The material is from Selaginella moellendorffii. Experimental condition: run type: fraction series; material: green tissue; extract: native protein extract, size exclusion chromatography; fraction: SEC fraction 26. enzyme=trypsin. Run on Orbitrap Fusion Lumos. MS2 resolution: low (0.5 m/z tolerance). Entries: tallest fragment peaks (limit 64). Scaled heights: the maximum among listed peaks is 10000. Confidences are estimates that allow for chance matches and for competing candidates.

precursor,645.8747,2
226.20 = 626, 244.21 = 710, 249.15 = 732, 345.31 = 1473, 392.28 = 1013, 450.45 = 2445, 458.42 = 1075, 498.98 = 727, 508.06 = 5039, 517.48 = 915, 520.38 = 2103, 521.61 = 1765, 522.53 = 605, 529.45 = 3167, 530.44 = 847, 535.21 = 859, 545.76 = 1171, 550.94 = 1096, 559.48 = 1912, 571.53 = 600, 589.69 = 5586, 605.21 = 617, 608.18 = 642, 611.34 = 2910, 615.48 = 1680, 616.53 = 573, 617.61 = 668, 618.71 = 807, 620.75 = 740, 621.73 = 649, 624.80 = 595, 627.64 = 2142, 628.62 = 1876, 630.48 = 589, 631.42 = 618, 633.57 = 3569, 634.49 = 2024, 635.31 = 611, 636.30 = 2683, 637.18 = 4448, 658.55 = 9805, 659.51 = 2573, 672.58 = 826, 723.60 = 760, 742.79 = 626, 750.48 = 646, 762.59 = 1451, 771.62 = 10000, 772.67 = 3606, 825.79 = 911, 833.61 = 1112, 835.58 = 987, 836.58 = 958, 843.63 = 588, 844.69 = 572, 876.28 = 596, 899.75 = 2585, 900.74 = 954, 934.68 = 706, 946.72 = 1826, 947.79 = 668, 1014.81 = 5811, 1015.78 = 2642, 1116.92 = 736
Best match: IYDKIEALGIR (very strong, 99%)
Mods: none | Elemental formula: C59H99N15O17 | Calculated monoisotopic mass: 1289.7343 Da | Precursor mass error: +0.4 ppm | Share of listed intensity explained: 67% | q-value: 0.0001 | Observed mass: 1289.735 Da | Order taken from the database: G9-I10
What each peak is: 345.31: y3, 458.42: y4, 529.45: y5, 658.55: y6, 771.62: y7, 899.75: y8, 450.45: y8^2, 1014.81: y9, 508.06: y9^2, 589.69: y10^2, 392.28: b3, 520.38: b4, 633.57: b5, 762.59: b6, 833.61: b7, 946.72: b8, 1116.92: b10, 498.98: y9-18^2, 615.48: b5-18, 637.18: p-18^2, 530.44: y5+i, 659.51: y6+i, 772.67: y7+i, 900.74: y8+i, 947.79: b8+i, 1015.78: y9+i